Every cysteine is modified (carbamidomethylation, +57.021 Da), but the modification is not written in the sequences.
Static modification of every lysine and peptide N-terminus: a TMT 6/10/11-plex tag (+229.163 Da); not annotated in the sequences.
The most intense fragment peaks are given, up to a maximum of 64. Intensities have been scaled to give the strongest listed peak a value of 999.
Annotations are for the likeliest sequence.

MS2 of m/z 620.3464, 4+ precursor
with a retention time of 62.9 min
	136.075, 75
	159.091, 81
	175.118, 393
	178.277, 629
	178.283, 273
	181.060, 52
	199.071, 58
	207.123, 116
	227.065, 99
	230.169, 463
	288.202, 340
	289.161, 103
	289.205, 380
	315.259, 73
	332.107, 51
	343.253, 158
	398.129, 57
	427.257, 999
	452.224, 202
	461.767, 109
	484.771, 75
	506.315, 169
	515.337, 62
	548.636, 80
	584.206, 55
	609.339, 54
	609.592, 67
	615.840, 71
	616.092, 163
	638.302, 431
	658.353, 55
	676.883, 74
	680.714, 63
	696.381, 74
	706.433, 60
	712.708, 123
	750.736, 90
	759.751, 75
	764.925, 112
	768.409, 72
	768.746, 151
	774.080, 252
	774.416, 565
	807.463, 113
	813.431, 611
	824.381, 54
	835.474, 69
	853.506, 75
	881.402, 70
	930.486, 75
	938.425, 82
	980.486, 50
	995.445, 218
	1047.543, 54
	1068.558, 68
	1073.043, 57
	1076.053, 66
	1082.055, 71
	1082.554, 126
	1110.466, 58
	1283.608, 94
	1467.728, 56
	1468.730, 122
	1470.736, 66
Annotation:
- 136.075: imm. Y
- 175.118: y1
- 230.169: intact tag
- 315.259: a1
- 343.253: b1
- 427.257: y5++
- 484.771: y6++
- 506.315: b2
- 548.636: y10+++
- 615.840: prec-H2O++++
- 616.092: prec-NH3++++
- 658.353: y13+++
- 676.883: b7++
- 680.714: b12+++
- 706.433: b4
- 712.708: y14+++
- 768.746: b14+++
- 813.431: b10++
- 835.474: b5
- 853.506: y5
- 930.486: y12++
- 1068.558: y14++
Best hit: IYLSECKTGN(deam)GKTYR
Est. probability: 0.99
Modified residues: deamidation on N10 | Elemental formula: C101[13C]12H183N24[15N]3O32S | Monoisotopic mass: 2477.3557 Da | Share of listed intensity explained: 42% | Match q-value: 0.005

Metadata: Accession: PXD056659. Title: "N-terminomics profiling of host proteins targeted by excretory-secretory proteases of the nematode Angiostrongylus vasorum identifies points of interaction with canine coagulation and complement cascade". Organisms in this study: Canis lupus familiaris and Angiostrongylus vasorum. Sample conditions: material: serum; health: healthy; tmt channels: Angiostrongylus vasorum ESP-treated and PBS control, 5 dogs each; extract: post-polymer N-terminal peptides (TAILS). Enzyme: trypsin. Spectra were recorded on Orbitrap Fusion Lumos using HCD fragmentation.